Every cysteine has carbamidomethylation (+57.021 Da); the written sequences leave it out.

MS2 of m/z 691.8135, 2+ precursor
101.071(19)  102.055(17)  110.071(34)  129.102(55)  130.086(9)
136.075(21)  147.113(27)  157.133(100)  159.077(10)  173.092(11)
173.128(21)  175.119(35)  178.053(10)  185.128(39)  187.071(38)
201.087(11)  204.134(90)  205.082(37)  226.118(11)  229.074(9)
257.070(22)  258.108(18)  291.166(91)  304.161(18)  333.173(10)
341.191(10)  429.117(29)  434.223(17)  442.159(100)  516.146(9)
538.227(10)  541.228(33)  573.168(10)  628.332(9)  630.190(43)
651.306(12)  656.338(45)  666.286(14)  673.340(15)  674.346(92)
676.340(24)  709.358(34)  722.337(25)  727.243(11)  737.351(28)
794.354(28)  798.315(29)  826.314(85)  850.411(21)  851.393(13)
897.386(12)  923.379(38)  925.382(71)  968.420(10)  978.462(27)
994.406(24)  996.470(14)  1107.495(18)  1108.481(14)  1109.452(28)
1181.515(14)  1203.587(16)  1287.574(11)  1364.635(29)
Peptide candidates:
1. AIAEEHAQQEADA, 0.99
Modified residues: none
Chemical formula: C56H87N17O24
Monoisotopic mass: 1381.6110 Da
Precursor error: +1.1 ppm
Matched intensity: 24%
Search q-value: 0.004
Observed mass: 1381.612 Da
Stretches of unproven order: A1-I2, A3-H6, D12-A13
Identified fragments:
- 205.082: y2
- 185.128: b2
- 651.306: b6
- 722.337: b7
- 850.411: b8
- 978.462: b9
- 1107.495: b10
- 187.071: y2-H2O
- 258.108: y3-H2O
- 1109.452: y10-H2O
- 157.133: a2
- 101.071: imm(Q)
- 102.055: imm(E)
- 110.071: imm(H)

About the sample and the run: Digested with trypsin. Fragment peaks have been charge-reduced to 1+ wherever their charge could be determined.